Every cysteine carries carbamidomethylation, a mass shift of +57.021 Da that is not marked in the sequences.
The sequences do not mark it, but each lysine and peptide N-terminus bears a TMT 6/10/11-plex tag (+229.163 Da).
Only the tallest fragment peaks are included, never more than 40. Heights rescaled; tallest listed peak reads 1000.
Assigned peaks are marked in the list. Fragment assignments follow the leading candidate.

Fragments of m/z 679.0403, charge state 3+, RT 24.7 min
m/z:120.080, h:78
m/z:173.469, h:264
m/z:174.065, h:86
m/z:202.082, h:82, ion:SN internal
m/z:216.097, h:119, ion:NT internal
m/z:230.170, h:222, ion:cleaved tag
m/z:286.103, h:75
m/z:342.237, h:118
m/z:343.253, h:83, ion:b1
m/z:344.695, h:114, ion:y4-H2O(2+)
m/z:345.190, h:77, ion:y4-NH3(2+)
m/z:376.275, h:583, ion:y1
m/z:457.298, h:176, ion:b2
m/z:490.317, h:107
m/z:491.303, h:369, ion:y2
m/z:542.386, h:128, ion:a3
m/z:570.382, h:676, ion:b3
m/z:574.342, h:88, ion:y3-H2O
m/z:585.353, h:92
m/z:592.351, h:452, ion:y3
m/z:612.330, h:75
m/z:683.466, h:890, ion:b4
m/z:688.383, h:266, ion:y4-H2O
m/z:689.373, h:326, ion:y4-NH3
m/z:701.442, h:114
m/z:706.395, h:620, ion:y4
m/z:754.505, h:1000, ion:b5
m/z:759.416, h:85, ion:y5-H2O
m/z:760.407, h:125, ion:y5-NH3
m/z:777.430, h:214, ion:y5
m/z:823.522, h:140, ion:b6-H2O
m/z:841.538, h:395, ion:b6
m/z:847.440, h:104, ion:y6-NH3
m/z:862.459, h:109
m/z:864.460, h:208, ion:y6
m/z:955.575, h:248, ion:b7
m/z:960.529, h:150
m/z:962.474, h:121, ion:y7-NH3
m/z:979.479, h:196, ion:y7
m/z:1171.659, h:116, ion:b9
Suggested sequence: INILASNTDSANTDK
Conf.: firm, 99%
PTMs: only the fixed ones; Mass error: -0.4 ppm; Bond coverage: 14 of 14

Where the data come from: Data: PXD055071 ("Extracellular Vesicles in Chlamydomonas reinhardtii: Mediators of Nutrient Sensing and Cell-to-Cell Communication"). Organism of origin: Chlamydomonas reinhardtii. Conditions of this sample: material: extracellular vesicles from culture medium. Protein digestion was performed with trypsin. Instrument and fragmentation method: Orbitrap Fusion, HCD.